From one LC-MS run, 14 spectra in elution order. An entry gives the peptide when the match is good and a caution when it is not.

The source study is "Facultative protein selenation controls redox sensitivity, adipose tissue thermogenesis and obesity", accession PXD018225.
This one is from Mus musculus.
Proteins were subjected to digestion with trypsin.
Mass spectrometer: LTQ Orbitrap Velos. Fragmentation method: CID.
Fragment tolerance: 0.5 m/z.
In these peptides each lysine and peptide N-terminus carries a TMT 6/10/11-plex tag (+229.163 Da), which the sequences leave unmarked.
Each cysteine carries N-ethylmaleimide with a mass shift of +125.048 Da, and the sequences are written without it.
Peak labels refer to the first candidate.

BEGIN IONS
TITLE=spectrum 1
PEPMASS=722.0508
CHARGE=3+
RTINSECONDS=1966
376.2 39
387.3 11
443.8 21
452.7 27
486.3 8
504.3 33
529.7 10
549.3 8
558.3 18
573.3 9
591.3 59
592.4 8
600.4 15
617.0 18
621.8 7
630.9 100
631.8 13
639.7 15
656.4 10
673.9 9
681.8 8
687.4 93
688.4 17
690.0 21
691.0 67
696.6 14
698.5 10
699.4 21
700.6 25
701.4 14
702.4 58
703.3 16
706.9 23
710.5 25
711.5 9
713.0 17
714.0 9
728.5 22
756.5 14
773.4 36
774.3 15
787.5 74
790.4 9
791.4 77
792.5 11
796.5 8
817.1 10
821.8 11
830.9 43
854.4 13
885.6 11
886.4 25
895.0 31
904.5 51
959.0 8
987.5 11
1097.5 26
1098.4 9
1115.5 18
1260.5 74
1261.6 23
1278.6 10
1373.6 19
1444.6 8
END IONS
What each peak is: none
Candidate: unknown

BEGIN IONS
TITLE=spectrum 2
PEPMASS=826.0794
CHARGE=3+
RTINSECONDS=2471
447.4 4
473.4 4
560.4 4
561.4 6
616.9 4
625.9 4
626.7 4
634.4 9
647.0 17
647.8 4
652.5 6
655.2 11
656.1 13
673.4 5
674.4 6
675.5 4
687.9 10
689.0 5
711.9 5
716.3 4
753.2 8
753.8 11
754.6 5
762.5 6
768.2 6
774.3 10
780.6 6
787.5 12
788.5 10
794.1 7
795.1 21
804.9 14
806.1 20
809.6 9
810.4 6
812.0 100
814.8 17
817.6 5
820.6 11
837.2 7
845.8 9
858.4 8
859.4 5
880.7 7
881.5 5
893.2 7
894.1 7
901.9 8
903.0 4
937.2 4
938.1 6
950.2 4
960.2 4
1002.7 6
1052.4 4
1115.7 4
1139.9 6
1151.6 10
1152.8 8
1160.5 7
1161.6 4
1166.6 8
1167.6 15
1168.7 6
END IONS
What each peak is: none
Candidate: no confident match

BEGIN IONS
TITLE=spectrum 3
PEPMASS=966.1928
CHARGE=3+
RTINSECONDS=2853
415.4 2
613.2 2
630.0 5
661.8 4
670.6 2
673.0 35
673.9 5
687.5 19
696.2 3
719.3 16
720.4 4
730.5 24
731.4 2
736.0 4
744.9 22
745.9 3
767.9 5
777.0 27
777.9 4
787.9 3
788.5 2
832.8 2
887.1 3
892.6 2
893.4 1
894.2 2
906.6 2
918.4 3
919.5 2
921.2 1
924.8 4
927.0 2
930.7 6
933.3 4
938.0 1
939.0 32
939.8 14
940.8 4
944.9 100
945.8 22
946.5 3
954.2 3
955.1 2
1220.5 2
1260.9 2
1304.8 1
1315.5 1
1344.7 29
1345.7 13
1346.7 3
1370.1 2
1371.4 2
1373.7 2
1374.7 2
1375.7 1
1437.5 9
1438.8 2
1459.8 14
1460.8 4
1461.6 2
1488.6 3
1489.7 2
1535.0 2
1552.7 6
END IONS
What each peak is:
661.8  b10²⁺
673.0  y10²⁺
719.3  b11²⁺
730.5  y11²⁺
767.9  b12-H2O²⁺
777.0  b12²⁺
787.9  y12²⁺
930.7  y8
1344.7  y10
1345.7  y10 iso1
1437.5  b11
1459.8  y11
1460.8  y11 iso1
1552.7  b12
Candidate: M(ox)NLGVGAYRDDN(deam)GKPYVLPSVR
Confidence: 0.75

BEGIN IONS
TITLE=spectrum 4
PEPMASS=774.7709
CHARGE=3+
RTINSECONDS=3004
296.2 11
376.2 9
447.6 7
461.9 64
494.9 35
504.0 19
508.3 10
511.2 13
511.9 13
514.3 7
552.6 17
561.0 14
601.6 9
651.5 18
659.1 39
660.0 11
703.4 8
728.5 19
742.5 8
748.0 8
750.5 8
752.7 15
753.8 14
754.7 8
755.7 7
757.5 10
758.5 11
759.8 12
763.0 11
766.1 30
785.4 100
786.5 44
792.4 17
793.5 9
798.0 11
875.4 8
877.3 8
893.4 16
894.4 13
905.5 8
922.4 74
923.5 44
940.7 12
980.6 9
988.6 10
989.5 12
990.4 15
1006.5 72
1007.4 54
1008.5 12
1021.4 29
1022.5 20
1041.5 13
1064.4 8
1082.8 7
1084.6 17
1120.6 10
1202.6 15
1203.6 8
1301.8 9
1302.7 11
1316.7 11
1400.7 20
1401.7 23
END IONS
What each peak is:
376.2  y1
461.9  y7²⁺
511.2  y8²⁺ or y13³⁺
514.3  b3
561.0  y9²⁺
651.5  b10²⁺
659.1  y11²⁺
728.5  y5
766.1  y13²⁺
785.4  y6
786.5  y6 iso1
792.4  b5
793.5  b5 iso1
798.0  b13²⁺
875.4  b6-H2O
893.4  b6
922.4  y7
940.7  y16²⁺
988.6  b7-H2O
990.4  y17²⁺
1006.5  b7
1007.4  b7 iso1
1021.4  y8
1022.5  y8 iso1
1120.6  y9
1202.6  b9
1203.6  b9 iso1
1301.8  b10
1316.7  y11
1400.7  b11
Candidate: NVAYDTLPVVVHGN(-nh3)GPTK
Confidence: 0.70

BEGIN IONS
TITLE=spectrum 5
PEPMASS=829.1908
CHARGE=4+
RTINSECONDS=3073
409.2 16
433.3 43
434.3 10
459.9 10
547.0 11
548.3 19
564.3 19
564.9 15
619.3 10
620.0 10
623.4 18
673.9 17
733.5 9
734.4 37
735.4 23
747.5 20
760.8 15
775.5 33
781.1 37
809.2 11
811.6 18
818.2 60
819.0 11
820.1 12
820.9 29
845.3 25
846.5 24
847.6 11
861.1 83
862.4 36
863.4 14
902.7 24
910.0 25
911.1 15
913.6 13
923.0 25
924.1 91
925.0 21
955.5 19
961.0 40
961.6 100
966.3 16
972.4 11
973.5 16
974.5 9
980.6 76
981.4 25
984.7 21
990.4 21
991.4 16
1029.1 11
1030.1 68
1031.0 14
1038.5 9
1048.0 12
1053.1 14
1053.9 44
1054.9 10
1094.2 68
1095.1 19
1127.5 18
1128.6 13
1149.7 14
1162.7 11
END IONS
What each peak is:
409.2  b3²⁺
433.3  y2
434.3  y2 iso1
459.9  b4²⁺
548.3  y3
623.4  b6²⁺
673.9  b7²⁺
734.4  y4
735.4  y4 iso1
747.5  b8²⁺
775.5  b16³⁺
811.6  b9²⁺
818.2  b17³⁺
845.3  y5-NH3
861.1  b18³⁺
862.4  y5
863.4  y5 iso1
924.1  b12²⁺
973.5  y6-NH3
974.5  y6-NH3 iso1
980.6  b13²⁺
984.7  y15²⁺
990.4  y6
991.4  y6 iso1
1030.1  b14²⁺
1094.2  b15²⁺
1127.5  y7
1128.6  y7 iso1
1162.7  b16²⁺
Candidate: KTETVCTFQD(-h2o)GALVQHQQWDGK
Confidence: 0.85
Modified residues: dehydration on D10; Elemental formula: C139[13C]12H232N35[15N]3O43S

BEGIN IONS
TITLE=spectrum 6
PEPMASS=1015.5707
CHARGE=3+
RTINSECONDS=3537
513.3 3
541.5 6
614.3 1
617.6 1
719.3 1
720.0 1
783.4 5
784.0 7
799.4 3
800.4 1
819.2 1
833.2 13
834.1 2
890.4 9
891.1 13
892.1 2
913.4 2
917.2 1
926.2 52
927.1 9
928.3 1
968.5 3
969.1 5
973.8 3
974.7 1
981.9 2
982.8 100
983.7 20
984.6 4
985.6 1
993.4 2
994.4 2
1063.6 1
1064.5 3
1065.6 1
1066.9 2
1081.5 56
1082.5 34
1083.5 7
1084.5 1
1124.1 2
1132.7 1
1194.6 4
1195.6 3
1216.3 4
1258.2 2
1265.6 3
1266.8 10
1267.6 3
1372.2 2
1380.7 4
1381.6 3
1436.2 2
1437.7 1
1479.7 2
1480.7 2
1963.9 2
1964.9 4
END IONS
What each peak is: none
Candidate: unknown

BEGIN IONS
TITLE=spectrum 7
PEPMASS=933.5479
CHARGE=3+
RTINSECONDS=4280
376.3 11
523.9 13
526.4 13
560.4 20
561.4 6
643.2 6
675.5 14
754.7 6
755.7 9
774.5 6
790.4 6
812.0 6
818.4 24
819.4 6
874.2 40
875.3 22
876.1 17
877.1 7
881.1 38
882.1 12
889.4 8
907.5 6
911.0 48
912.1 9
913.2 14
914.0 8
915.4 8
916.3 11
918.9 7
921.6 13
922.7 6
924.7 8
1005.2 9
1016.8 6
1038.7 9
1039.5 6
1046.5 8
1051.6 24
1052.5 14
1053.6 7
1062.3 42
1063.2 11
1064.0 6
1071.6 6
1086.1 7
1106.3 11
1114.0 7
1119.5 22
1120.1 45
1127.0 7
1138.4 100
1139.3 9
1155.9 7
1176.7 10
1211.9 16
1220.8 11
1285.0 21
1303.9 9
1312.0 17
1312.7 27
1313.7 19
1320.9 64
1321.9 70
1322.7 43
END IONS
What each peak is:
376.3  y1
526.4  b4²⁺
560.4  y3
561.4  y3 iso1
675.5  y4
790.4  y5
874.2  y11²⁺
1051.6  b4
1052.5  b4 iso1
1062.3  b11²⁺
1106.3  y14²⁺
1119.5  b12²⁺
1211.9  b14²⁺
Candidate: KWYDLMIQNKDDLAK picked at isotope +1
Confidence: 0.75

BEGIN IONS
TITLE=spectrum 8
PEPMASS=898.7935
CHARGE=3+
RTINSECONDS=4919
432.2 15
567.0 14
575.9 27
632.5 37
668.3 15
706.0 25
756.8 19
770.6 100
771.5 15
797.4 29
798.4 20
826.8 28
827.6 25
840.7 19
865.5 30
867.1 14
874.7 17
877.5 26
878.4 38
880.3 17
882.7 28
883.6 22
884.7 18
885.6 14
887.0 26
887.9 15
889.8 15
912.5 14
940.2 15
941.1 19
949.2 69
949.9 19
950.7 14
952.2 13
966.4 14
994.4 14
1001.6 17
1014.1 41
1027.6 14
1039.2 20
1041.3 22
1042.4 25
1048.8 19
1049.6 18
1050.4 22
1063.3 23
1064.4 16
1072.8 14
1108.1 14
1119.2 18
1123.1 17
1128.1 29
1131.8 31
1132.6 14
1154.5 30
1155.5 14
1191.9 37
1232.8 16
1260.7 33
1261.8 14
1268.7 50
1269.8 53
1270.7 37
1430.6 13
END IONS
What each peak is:
432.2  b2
575.9  b6²⁺
632.5  b7²⁺
668.3  y5
706.0  b8²⁺
770.6  b9²⁺
797.4  y6
826.8  b10²⁺
840.7  b17³⁺
912.5  y7
949.2  b12²⁺
1041.3  y8
1063.3  b14²⁺
1131.8  y16²⁺
1154.5  y9
1155.5  y9 iso1
1191.9  b16²⁺
1430.6  y11
Candidate: SDMKETIFELEDEVEQHR picked at isotope +1
Confidence: 0.99
Modified residues: only the fixed ones; Elemental formula: C110[13C]8H187N27[15N]2O40S

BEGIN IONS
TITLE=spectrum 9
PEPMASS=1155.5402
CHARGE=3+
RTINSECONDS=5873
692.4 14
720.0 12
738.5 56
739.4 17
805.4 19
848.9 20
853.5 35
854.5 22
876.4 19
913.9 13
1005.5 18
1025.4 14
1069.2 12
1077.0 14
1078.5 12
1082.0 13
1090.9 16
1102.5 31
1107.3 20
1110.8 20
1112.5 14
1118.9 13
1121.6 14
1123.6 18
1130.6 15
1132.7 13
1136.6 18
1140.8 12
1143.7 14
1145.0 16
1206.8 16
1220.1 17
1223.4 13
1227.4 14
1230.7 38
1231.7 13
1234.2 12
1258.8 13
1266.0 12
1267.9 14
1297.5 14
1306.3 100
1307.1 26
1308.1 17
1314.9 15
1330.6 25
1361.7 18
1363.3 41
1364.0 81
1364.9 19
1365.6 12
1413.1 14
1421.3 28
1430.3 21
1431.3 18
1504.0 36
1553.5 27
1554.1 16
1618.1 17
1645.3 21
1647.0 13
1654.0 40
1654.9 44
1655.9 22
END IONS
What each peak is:
692.4  b4
720.0  y10²⁺
738.5  y4
739.4  y4 iso1
805.4  b5
848.9  y12²⁺
853.5  y5
854.5  y5 iso1
876.4  b6
913.9  y13²⁺
1005.5  b7
1025.4  y7
1220.1  b17²⁺
1306.3  b19²⁺
1364.0  b20²⁺
1430.3  y21²⁺
1504.0  y22²⁺
1553.5  y23²⁺
Candidate: EVFSLAEFCEEEEEERQGDDNFTK picked at isotope +1
Confidence: 0.80
Close rivals: EVFSLAEFCEEEEEERQ(deam)GDDNFTK (0.15)

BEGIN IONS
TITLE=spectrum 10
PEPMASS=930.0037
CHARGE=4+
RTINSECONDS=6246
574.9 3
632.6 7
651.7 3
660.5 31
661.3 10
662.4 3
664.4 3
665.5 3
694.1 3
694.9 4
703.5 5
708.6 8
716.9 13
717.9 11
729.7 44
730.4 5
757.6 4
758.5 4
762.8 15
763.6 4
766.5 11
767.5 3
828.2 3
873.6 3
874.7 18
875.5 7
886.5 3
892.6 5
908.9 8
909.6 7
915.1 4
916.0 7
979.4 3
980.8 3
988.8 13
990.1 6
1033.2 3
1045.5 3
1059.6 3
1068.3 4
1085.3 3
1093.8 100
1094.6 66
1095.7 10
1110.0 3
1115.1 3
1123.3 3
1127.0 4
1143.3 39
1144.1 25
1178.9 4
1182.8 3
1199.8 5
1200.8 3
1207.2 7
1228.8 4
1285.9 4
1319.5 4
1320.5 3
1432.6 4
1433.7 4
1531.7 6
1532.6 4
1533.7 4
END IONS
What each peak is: none
Candidate: no peptide assigned

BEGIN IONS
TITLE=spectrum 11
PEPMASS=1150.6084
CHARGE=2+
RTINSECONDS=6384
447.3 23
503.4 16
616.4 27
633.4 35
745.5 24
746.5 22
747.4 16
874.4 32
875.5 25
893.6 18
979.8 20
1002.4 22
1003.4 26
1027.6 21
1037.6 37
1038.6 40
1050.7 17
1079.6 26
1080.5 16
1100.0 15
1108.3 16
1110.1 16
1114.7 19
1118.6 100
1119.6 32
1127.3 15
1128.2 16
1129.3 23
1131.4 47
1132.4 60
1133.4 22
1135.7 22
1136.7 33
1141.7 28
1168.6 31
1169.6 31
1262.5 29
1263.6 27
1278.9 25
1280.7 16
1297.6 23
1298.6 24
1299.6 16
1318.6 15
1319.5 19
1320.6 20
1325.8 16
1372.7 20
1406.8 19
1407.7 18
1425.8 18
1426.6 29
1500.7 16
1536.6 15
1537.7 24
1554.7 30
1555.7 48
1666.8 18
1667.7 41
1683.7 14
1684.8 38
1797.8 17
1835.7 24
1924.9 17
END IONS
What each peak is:
447.3  y2
616.4  b3 or y4-NH3
633.4  y4
745.5  b4
874.4  b5
893.6  y6
1003.4  b6
1037.6  y8
1132.4  b7
1133.4  b7 iso1
1141.7  p-H2O²⁺
1168.6  y9
1263.6  b8
1280.7  y10-NH3
1297.6  y10
1320.6  b9
1426.6  y11
1536.6  b11-H2O
1537.7  y12-H2O or b11-NH3
1554.7  b11
1555.7  y12
1666.8  y13-H2O
1667.7  b12
1684.8  y13
1797.8  y14
1835.7  b14-H2O
1924.9  b15
Candidate: SWIEEQ(deam)EMGSFLSVAK
Confidence: 0.90
Modified residues: deamidation on Q6; Elemental formula: C98[13C]8H164N20[15N]2O32S

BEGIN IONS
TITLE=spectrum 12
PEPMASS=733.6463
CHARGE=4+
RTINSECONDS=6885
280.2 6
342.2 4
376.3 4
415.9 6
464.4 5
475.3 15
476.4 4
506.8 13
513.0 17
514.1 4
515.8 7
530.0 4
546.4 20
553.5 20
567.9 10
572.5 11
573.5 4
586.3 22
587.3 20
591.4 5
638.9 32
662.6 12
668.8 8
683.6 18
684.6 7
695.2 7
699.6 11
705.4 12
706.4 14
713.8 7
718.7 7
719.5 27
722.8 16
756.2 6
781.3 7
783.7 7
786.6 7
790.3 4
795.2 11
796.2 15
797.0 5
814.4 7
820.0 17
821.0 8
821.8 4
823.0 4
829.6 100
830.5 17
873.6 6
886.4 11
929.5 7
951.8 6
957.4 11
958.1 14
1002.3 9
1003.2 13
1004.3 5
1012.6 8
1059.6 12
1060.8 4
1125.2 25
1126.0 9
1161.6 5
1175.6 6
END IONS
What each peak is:
376.3  y1
464.4  y6²⁺
475.3  y2
476.4  y2 iso1
546.4  y3
553.5  y14³⁺
586.3  b4
683.6  y4
684.6  y4 iso1
705.4  a5
814.4  y5
829.6  y14²⁺
886.4  y15²⁺
929.5  b7
951.8  y16²⁺
1002.3  y17²⁺
1003.2  b18²⁺
1012.6  b8-H2O
1059.6  b19²⁺
1125.2  b20²⁺
1161.6  b9
1175.6  y8
Candidate: VEGAFPVTMLPGDGVGPELMHAVK and a sodium ion in place of a proton (+21.982 Da), position not fixed by the fragments
Confidence: 0.90

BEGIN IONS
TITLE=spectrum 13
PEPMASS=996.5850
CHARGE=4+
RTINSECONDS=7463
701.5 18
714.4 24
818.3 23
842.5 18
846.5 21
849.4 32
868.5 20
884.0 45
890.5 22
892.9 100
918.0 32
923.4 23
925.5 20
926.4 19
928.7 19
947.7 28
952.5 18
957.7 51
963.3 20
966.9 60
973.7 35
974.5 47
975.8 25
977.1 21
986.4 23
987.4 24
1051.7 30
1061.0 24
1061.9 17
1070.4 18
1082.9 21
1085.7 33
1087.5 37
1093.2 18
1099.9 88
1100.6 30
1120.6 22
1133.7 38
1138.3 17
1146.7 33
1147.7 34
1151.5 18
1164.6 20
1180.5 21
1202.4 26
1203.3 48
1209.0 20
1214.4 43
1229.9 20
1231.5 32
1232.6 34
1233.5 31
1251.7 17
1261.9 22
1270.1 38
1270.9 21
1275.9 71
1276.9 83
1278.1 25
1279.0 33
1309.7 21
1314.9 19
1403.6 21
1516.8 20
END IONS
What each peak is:
846.5  y3
849.4  b5
884.0  b20³⁺
890.5  y17³⁺
975.8  y4 or b13-H2O²⁺
986.4  b6
1085.7  b7
1099.9  y15²⁺
1516.8  y8
Candidate: LTFEEHVNNIKPSIIAVTLACEELKK picked at isotope +2
Confidence: 0.80
Close rivals: LTFEEHVN(deam)NIKPSIIAVTLACEELKK picked at isotope +1 (0.10); LTFEEHVNN(deam)IKPSIIAVTLACEELKK picked at isotope +1 (0.10)

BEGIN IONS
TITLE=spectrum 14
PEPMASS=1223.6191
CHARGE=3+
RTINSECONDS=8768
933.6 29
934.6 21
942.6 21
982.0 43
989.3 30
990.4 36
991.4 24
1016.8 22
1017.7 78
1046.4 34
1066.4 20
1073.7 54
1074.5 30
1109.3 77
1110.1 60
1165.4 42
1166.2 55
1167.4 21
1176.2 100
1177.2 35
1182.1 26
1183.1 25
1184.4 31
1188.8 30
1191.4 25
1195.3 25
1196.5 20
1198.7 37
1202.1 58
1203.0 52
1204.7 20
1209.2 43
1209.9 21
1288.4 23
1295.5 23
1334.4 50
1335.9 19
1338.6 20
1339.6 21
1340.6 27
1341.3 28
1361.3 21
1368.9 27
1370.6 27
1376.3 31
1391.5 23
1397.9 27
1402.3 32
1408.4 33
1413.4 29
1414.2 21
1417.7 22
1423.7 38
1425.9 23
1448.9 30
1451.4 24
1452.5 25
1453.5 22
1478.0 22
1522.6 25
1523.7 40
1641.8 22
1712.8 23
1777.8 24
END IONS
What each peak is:
933.6  b7
934.6  b7 iso1
982.0  b18²⁺
989.3  y8
990.4  b8
991.4  b8 iso1
1017.7  b19²⁺
1046.4  y9
1073.7  b20²⁺
1109.3  b21²⁺
1166.2  b22²⁺
1191.4  y10-H2O or y21²⁺
1209.2  y10
1288.4  b12
1338.6  y11
1340.6  b25²⁺ or y25²⁺
1368.9  y26²⁺
1376.3  b26²⁺
1417.7  b13
1451.4  y12
1452.5  y12 iso1
1522.6  y13
1777.8  y16
Candidate: VLGAHILGP(ox)GAGEMVN(deam)EAALALEYGASCEDIAR
Confidence: 0.45
Close rivals: VLGAHILGPGAGEM(ox)VN(deam)EAALALEYGASCEDIAR (0.30)